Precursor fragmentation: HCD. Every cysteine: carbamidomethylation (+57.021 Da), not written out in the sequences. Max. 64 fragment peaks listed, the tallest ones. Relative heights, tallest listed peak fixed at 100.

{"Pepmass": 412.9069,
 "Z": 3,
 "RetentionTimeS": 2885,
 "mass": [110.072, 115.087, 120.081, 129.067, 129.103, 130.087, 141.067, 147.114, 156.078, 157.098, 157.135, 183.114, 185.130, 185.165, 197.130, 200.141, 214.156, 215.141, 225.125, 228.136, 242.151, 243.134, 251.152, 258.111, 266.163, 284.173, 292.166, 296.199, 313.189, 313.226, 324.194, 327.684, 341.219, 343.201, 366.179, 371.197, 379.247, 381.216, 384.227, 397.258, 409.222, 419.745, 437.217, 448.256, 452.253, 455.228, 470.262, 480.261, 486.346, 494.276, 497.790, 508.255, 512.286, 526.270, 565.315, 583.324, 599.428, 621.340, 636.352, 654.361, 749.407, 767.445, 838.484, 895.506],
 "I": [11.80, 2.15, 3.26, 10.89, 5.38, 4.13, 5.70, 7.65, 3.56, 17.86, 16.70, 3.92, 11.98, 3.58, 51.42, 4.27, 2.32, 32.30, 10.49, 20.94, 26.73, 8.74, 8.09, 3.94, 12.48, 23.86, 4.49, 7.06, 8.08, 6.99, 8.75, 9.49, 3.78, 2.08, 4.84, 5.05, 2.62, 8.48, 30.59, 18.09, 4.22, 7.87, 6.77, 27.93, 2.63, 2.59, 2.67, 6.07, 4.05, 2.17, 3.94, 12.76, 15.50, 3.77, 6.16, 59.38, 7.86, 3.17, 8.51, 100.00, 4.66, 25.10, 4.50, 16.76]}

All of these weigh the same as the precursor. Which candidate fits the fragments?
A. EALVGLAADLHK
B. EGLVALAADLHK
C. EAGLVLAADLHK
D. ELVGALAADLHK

(D)

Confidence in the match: 99%
Peak labels:
147.114 → y1
284.173 → y2
397.258 → y3
512.286 → y4
583.324 → y5
292.166 → y5++
654.361 → y6
327.684 → y6++
767.445 → y7
384.227 → y7++
838.484 → y8
419.745 → y8++
895.506 → y9
448.256 → y9++
497.790 → y10++
243.134 → b2
470.262 → b5
129.103 → y1-H2O
130.087 → y1-NH3
266.163 → y2-H2O
379.247 → y3-H2O
494.276 → y4-H2O
565.315 → y5-H2O
636.352 → y6-H2O
225.125 → b2-H2O
324.194 → b3-H2O
381.216 → b4-H2O
452.253 → b5-H2O
215.141 → a2
129.067 → int GA
157.098 → int VG
157.135 → int AL-CO
185.130 → int AL
228.136 → int VGA
242.151 → int GAL
251.152 → int LH
258.111 → int AAD
313.189 → int GALA
341.219 → int LVGA
366.179 → int DLH
371.197 → int LAAD
437.217 → int ADLH
110.072 → imm H